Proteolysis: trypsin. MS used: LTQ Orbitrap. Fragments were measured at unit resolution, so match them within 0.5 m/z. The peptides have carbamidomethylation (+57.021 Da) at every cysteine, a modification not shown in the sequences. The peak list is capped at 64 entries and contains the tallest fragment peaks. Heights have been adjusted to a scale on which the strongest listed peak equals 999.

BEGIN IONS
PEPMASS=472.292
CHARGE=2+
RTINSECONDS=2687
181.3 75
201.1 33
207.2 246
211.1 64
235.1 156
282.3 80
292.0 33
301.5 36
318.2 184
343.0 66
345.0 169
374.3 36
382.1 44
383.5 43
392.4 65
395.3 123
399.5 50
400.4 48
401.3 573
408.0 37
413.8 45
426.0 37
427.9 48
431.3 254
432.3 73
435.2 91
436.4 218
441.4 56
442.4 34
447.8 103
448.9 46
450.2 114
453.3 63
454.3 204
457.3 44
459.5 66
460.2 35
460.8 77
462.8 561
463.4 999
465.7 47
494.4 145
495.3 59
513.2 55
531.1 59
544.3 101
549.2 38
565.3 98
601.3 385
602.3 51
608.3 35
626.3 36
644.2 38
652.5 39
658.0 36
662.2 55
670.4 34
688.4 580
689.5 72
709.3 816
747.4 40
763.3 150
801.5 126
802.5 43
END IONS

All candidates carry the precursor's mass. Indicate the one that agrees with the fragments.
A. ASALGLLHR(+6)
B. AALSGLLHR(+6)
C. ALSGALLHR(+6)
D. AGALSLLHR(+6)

Candidate B. Matches (b and y ions) = 13 for A, 17 for B, 10 for C and 11 for D.

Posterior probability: 99%
Annotation: 318.2 (y2) | 345.0 (y6(2+)) | 401.3 (y7(2+)) | 431.3 (y3) | 432.3 (y3+i) | 463.4 (prec-H2O(2+)) | 513.2 (b6) | 544.3 (y4) | 601.3 (y5) | 602.3 (y5+i) | 608.3 (b7-H2O) | 626.3 (b7) | 670.4 (y6-H2O) | 688.4 (y6) | 689.5 (y6+i) | 763.3 (b8) | 801.5 (y7) | 802.5 (y7+i)